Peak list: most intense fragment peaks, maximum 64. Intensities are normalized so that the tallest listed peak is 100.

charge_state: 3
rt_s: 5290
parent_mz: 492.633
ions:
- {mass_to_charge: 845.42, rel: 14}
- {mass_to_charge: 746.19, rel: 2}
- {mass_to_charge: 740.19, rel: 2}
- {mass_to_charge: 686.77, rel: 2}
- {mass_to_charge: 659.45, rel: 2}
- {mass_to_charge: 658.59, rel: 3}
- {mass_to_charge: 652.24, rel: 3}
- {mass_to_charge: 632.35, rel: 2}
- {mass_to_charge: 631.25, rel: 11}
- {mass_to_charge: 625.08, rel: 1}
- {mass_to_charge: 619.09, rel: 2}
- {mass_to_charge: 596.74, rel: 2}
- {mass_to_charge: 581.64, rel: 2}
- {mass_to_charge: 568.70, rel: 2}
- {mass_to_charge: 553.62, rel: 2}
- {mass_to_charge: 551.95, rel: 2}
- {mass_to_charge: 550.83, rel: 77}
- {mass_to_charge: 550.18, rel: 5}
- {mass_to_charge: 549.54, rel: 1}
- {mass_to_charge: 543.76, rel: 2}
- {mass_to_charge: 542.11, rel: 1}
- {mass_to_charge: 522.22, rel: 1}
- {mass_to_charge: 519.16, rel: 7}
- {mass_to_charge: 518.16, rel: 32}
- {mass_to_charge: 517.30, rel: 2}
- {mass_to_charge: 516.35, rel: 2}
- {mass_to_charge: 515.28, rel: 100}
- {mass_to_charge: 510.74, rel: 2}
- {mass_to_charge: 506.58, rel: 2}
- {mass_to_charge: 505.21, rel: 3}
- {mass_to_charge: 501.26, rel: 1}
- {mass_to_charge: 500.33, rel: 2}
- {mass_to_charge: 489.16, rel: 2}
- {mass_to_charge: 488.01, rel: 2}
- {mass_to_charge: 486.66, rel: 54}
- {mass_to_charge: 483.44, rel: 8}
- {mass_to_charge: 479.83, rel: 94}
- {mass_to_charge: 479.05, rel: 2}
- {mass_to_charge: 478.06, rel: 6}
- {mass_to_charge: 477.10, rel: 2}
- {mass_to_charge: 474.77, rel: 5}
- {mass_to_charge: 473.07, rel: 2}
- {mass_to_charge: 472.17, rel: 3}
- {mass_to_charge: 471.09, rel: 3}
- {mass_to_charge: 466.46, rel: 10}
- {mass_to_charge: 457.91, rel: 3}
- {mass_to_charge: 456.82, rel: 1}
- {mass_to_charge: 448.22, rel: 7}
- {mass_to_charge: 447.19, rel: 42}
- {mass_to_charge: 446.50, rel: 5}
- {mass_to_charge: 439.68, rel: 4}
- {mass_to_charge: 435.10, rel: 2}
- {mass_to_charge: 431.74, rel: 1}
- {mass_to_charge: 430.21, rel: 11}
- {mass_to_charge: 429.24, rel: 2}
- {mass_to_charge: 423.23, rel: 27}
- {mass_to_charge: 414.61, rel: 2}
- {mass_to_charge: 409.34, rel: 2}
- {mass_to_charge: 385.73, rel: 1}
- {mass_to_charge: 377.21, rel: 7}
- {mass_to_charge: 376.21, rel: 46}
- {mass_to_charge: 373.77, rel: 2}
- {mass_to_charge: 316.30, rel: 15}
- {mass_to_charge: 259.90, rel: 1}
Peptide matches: {"(+229.16)-SSLNDVLAAK(+229.16)": "secure, 99%"}
Modifications: a TMT 6/10/11-plex tag on the N-terminus and a TMT 6/10/11-plex tag on K10 | Formula: C59[13C]8H116N14[15N]2O20 | Intensity explained: 82% | Bonds covered: 4 of 9 | Source protein: Tetratricopeptide repeat protein 4 (Ttc4, Q8R3H9) | Position in protein: 135-144 | Precursor neutral mass: 1474.877 Da
Annotation:
376.21 → y1
447.19 → y2
518.16 → y3
517.30 → b3
479.83 → b7^2
515.28 → b8^2
550.83 → b9^2
429.24 → y2-H2O
430.21 → y2-NH3
316.30 → y4^2 or b4^2
423.23 → y6^2 or b6^2
631.25 → b4 or y4
845.42 → y6 or b6
486.66 → prec-H2O^3
377.21 → y1 isotope
448.22 → y2 isotope
519.16 → y3 isotope

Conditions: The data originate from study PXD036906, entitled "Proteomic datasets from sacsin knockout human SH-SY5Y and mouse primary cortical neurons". Sampled organism(s): Mus musculus. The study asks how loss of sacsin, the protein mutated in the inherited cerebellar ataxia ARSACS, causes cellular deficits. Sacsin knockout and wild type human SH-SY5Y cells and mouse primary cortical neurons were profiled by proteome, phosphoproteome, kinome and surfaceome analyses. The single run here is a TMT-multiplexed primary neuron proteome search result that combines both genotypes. Lysates acetone precipitated, reduced, alkylated, trypsin digested, TMT labelled and mixed, high pH reversed-phase fractionated into 24 concatenated fractions; nanoLC C18 on Orbitrap Fusion Lumos in SPS-MS3 mode. Digestion enzyme: trypsin. The peptide ions were fragmented by CID. Fragment masses are of low resolution, good to about 0.5 m/z.